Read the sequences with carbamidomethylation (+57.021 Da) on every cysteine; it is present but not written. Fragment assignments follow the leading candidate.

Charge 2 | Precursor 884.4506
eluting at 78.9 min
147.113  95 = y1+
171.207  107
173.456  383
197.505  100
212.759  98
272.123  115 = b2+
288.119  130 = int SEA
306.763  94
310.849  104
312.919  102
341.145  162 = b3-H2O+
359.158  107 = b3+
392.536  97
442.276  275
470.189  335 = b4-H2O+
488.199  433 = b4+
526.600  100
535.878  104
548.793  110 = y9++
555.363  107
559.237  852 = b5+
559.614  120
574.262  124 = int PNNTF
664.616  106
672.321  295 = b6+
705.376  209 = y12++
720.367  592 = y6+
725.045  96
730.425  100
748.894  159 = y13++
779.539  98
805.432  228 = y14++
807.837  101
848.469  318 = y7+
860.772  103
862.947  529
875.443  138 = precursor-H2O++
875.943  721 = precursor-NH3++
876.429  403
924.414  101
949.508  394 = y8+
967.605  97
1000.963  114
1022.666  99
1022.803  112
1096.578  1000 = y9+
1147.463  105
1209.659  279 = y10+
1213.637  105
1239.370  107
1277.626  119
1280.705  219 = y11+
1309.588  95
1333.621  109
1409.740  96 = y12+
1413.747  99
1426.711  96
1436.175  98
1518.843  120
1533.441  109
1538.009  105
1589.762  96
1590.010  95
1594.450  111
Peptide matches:
1. [+43.0058]-DLSEAIFTKPNNTFK: 45%
2. [+43.0058]-DISEAIFTKPNNTFK: 45%
Measured neutral mass: 1766.887 Da

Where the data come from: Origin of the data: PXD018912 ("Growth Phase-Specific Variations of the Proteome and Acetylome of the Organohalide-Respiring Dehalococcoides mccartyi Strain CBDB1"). Sample from Dehalococcoides mccartyi CBDB1. Urea lysis with freeze/thaw and sonication, DTT/IAA, trypsin digestion, C18 desalting; acetyl-lysine peptides enriched with PTMScan antibody beads; nanoLC C18 100 min gradient, Orbitrap Fusion or Q Exactive HF, HCD data-dependent acquisition. Experimental condition: strain: CBDB1; material: cells; medium: carbonate-buffered synthetic medium with acetate, hydrogen and 1,2,3-trichlorobenzene. Enzyme used for proteolysis: trypsin.